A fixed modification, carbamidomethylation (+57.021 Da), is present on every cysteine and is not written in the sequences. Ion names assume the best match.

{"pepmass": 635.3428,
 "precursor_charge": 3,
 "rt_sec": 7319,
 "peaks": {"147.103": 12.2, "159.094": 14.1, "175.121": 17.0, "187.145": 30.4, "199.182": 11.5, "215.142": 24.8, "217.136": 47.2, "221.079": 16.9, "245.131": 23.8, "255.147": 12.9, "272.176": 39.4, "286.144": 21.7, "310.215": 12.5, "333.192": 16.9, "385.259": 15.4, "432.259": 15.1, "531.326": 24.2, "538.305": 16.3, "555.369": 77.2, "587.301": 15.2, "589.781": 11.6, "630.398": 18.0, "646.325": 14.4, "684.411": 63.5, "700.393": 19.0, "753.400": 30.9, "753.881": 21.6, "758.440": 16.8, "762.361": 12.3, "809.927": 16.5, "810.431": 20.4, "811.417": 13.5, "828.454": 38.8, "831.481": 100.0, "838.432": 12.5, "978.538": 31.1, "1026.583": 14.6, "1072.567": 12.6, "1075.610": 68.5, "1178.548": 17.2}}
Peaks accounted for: 333.192 y2 +WK; 1178.548 y9; 589.781 y9 2+; 646.325 y10 2+ +L; 753.400 y12 2+ +TL; 809.927 y13 2+ +L; 286.144 b3 +GDI; 159.094 immonium W; 810.431 y13 2+ M+1
Best hit: GDILTLLNSTNKDWWK, probable, 90%
Modified residues: none | Formula: C87H134N22O26 | Calculated mass: 1902.9840 Da | Intensity explained: 16% | Cleavages seen: 5 of 15 | Protein's organism: Homo sapiens | Precursor neutral mass: 1903.007 Da
Further peaks fit a co-eluting peptide: LKDETLQPFFEGLLPR [z=3] - 175.121 y1; 385.259 y3; 587.301 b5; 978.538 y8; 1072.567 b9

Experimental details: Material from Homo sapiens was analysed. Proteolysis was carried out with trypsin. Mass spectrometer Q Exactive, fragmentation HCD.